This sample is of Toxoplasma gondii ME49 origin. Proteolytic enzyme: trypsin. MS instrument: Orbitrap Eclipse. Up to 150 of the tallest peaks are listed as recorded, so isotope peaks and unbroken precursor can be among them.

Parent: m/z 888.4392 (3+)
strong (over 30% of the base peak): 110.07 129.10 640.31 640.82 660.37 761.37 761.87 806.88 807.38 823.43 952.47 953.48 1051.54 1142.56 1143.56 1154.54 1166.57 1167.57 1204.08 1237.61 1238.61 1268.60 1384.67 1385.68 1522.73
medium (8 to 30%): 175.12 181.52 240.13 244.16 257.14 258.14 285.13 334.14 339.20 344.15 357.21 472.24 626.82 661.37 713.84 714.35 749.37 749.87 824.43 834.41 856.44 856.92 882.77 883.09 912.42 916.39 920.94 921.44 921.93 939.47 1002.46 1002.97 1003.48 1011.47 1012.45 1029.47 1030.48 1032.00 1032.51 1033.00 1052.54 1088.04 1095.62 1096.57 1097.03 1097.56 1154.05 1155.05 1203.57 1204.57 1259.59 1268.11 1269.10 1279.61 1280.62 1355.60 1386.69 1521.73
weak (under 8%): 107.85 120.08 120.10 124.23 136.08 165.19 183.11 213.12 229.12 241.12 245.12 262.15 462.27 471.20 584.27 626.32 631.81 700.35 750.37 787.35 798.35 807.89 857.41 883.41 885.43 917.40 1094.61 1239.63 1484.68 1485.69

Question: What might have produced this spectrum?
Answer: KEVDEGEELLHFADVEYPTSISR (fairly confident)

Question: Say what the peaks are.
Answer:
110.07: imm(H)
120.08: imm(F)
136.08: imm(Y)
175.12: y1
229.12: EV internal
240.13: b2-H2O
241.12: b2-NH3
245.12: y2-NH3
257.14: HF-CO internal
258.14: b2
262.15: y2
285.13: HF internal
334.14: FAD internal
339.20: b3-H2O
344.15: EVD internal
357.21: b3
462.27: y4
472.24: b4
640.31: b11++
640.82: b11++ isotope
660.37: y6
661.37: y6 isotope
713.84: b12++
714.35: b12++ isotope
749.37: b13++
749.87: b13++ isotope
750.37: b13++ 2nd isotope
761.37: y13++
761.87: y13++ isotope
787.35: b7
798.35: b14-NH3++
806.88: b14++
807.38: b14++ isotope
807.89: b14++ 2nd isotope
823.43: y7
824.43: y7 isotope
912.42: b16-NH3++
916.39: b8
917.40: b8 isotope
920.94: b16++
921.44: b16++ isotope
921.93: b16++ 2nd isotope
952.47: y8
953.48: y8 isotope
1002.46: b17++
1002.97: b17++ isotope
1011.47: b9-H2O
1012.45: b9-NH3
1029.47: b9
1030.48: b9 isotope
1032.00: y18++
1032.51: y18++ isotope
1033.00: y18++ 2nd isotope
1051.54: y9
1052.54: y9 isotope
1142.56: b10
1143.56: b10 isotope
1154.05: y20++
1166.57: y10
1167.57: y10 isotope
1203.57: y21++
1237.61: y11
1238.61: y11 isotope
1259.59: y22-NH3++
1268.11: y22++
1279.61: b11
1280.62: b11 isotope
1384.67: y12
1385.68: y12 isotope
1521.73: y13
1522.73: y13 isotope

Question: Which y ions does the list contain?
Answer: y1, y2, y4, y6, y7, y8, y9, y10, y11, y12, y13, y18, y20, y21 and y22.

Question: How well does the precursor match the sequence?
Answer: Against the calculated m/z of 888.4327, the error is +7.3 ppm.